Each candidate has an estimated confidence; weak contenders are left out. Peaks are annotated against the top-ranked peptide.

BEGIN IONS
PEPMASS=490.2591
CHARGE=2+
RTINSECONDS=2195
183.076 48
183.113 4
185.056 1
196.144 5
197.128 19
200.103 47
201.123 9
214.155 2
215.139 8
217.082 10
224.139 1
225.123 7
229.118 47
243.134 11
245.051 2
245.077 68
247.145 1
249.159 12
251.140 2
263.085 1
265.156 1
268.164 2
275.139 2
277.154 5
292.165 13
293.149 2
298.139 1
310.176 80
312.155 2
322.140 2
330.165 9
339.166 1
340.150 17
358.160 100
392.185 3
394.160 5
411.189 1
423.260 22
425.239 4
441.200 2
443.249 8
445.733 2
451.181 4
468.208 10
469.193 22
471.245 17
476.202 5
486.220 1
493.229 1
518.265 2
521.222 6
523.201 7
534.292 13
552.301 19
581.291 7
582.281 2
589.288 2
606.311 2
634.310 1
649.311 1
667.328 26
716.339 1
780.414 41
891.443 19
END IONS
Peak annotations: [(183.076, "b2-NH3"), (200.103, "b2"), (201.123, "int(LD-CO)"), (215.139, "int(EL-CO)"), (217.082, "int(DE-CO)"), (225.123, "int(EL-H2O)"), (229.118, "int(LD)"), (243.134, "int(EL)"), (245.077, "int(DE)"), (249.159, "int(LY-CO)"), (277.154, "int(LY)"), (292.165, "y2-H2O"), (293.149, "y2-NH3"), (310.176, "y2"), (340.150, "int(LDE-H2O)"), (358.160, "int(LDE)"), (411.189, "b4-NH3"), (423.260, "y3"), (445.733, "y7-H2O²⁺"), (471.245, "int(LDEL)"), (486.220, "int(QLDE)"), (521.222, "int(DELY)"), (534.292, "y4-H2O"), (552.301, "y4"), (649.311, "y5-H2O"), (667.328, "y5"), (780.414, "y6"), (891.443, "y7-NH3")]
Peptide: AQLDELYK (near certain, 99%)
Chemical formula: C44H70N10O15
Explained intensity: 82%

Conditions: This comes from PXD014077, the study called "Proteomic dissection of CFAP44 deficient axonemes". The sample under study is from Leishmania mexicana MHOM/GT/2001/U1103. The sample: strain: MHOM/GT/2001/U1103 Cas9 T7; material: flagellar skeletons (axonemes) of promastigotes; genotype: parental (Cas9 T7); extract: detergent- and salt-insoluble flagellar skeleton fraction. Digestion was done with trypsin. Setup: Q Exactive, HCD.